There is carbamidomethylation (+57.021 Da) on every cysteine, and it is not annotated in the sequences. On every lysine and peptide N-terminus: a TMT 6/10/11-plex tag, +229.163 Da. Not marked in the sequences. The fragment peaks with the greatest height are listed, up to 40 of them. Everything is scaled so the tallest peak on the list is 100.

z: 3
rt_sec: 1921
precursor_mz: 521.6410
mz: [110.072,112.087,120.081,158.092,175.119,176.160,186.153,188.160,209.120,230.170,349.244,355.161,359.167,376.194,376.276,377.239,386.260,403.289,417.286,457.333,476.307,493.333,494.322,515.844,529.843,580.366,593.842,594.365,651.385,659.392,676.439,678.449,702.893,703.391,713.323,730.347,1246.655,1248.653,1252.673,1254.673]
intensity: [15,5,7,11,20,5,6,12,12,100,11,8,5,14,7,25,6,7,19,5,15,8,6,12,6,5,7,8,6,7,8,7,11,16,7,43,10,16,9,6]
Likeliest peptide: FVKPGAENSR
Assignment confidence: 99%
PTMs: only the fixed ones
Monoisotopic mass: 1561.8982 Da
Precursor error: +1.9 ppm
Matched intensity: 64%
From protein: Sterol carrier protein 2 (SCP2, P22307)
Protein positions: 24-33
Protein's organism: Homo sapiens
Neutral mass: 1561.901 Da
Order taken from the database: P4-G5
Peak labels: 112.087 [imm. R-NH3] | 120.081 [imm. F] | 158.092 [y1-NH3] | 175.119 [y1] | 230.170 [tag ion] | 349.244 [a1] | 355.161 [internal-PGAE] | 359.167 [y3-NH3] | 376.194 [y3] | 377.239 [b1] | 417.286 [b3++] | 457.333 [internal-VK] | 476.307 [b2] | 494.322 [b5++] | 529.843 [b6++] | 593.842 [y9++] | 594.365 [b7++] | 651.385 [b8++] | 713.323 [y7-NH3] | 730.347 [y7]

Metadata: The sample under study is from Homo sapiens. Sample details: run type: fraction series; material: cells; fraction: 7. Proteins were subjected to digestion with trypsin. Acquisition: HCD on Q Exactive HF.